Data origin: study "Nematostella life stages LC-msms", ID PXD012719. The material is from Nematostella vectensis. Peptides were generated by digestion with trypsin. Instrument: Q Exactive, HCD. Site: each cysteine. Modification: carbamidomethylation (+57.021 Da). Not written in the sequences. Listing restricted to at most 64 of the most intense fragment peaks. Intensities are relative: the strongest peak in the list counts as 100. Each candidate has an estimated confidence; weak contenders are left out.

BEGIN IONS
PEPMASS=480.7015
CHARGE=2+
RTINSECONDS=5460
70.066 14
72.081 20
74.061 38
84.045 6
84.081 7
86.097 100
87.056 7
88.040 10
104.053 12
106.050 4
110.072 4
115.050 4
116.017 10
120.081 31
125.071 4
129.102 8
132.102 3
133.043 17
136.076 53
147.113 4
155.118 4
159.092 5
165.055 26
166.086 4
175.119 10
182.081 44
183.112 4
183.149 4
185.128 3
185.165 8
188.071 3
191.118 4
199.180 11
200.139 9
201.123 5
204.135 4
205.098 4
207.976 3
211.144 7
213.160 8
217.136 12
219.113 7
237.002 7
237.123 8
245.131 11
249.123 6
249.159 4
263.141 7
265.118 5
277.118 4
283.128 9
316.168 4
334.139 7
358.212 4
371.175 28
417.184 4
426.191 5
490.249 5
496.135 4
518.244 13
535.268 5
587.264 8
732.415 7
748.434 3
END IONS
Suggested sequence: CPIFCTY
Certainty: probable
Could also be: none in contention
Modified residues: only the fixed ones; Mass error: +0.3 ppm; Matched intensity: 53%; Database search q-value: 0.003; Protein match: Kazal-like domain-containing protein (NEMVEDRAFT_v1g113718, A7SCV7); Protein positions: 1-7; Organism: Nematostella vectensis; Neutral mass: 959.388 Da; Order taken from the database: C1-I3
Assigned peaks: 70.07 immonium P; 74.06 immonium T; 86.10 immonium L/I; 120.08 immonium F; 133.04 a1; 136.08 immonium Y; 182.08 y1; 183.15 int(PI-28); 211.14 int(PI); 265.12 y2-18; 283.13 y2; 358.21 int(PIF); 371.18 b3; 490.25 a4; 518.24 b4